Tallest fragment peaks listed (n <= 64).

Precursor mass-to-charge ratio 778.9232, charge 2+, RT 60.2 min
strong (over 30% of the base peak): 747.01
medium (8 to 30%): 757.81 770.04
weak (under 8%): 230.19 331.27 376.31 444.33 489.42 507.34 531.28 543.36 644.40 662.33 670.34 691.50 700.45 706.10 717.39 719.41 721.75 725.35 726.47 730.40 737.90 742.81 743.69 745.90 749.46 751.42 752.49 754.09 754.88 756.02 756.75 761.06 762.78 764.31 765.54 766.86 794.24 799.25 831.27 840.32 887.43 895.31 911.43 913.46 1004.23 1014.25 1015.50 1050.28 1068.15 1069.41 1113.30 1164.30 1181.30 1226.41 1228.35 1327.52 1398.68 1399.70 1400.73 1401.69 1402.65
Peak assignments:
376.31 y1+ +K(+229.16)
489.42 y2+ +L
662.33 b4+
770.04 parent-H2O++
Proposed peptides: {"(+229.16)-VGFEGM(+15.99)SDLK(+229.16)": "90%"}
Precursor mass error: -0.2 ppm | Share of listed intensity explained: 9% | Cleavages seen: 3 of 9 | Source protein: E3 ubiquitin-protein ligase MIB1 (MIB1, Q86YT6) | Protein positions: 207-216

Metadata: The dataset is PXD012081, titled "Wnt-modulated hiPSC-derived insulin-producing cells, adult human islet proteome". The sample material stems from Homo sapiens. Recorded for this sample: run type: fraction series; material: hiPSC-derived pancreatic endocrine cells and adult pancreatic islets (mixed in TMT pool); extract: basic pH reversed-phase peptide fraction. The proteins were cleaved with trypsin. For these measurements the instrument was Orbitrap Fusion and fragmentation was done by CID. The fragment scans are low resolution (about ±0.5 m/z).